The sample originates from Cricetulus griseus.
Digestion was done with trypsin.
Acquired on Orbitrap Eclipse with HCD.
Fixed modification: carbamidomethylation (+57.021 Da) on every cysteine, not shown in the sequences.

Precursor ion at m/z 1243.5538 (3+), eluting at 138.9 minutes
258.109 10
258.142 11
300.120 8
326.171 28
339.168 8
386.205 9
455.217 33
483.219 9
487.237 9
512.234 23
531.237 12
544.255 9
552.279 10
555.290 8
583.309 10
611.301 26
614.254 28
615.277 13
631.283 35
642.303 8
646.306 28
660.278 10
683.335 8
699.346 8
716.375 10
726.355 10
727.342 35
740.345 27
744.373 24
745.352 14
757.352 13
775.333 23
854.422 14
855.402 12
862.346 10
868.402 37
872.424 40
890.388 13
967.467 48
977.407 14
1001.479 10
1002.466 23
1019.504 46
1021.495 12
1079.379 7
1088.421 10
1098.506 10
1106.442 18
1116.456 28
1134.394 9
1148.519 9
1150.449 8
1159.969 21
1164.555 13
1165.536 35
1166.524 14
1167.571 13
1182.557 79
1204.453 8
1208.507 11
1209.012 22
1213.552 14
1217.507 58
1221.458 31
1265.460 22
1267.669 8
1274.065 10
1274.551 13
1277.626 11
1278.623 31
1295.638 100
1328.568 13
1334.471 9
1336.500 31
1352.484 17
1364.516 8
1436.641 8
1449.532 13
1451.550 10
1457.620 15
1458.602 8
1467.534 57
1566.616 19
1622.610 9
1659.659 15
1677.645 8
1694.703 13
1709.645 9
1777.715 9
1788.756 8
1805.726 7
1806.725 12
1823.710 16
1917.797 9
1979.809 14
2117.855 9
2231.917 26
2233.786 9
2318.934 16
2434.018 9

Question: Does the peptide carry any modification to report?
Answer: Nope.

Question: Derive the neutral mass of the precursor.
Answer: Result 3727.640 Da; calc: (m/z − 1.00728) × 3.

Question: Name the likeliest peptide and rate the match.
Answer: SGIQNMLQFYIPEVEGVEQVMDDESDEKEADSP
Confidence: 99%

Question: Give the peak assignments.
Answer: 258.109 is EQ internal, 258.142 is b3, 300.120 is y3-H2O, 326.171 is PEV internal, 386.205 is b4, 455.217 is PEVE internal, 483.219 is b5-NH3, 512.234 is PEVEG internal, 552.279 is LQFY internal, 611.301 is PEVEGV internal, 614.254 is b6-NH3, 631.283 is b6, 646.306 is y6, 716.375 is a7, 726.355 is b7-H2O, 727.342 is b7-NH3, 744.373 is b7, 775.333 is y7, 854.422 is b8-H2O, 855.402 is b8-NH3, 872.424 is b8, 890.388 is y8, 977.407 is y9, 1001.479 is b9-H2O, 1002.466 is b9-NH3, 1019.504 is b9, 1088.421 is y10-H2O, 1106.442 is y10, 1159.969 is y21-H2O^2, 1164.555 is b10-H2O, 1165.536 is b10-NH3, 1182.557 is b10, 1204.453 is y11-NH3, 1208.507 is y22-H2O^2, 1209.012 is y22-NH3^2, 1217.507 is y22^2, 1221.458 is y11, 1274.065 is y23^2, 1277.626 is b11-H2O, 1278.623 is b11-NH3, 1295.638 is b11, 1336.500 is y12, 1449.532 is y13-H2O, 1467.534 is y13, 1566.616 is y14, 1677.645 is y15-NH3, 1694.703 is y15, 1805.726 is y16-H2O, 1806.725 is y16-H2O M+1, 1823.710 is y16, 1979.809 is y18, 2318.934 is y21-H2O, 2434.018 is y22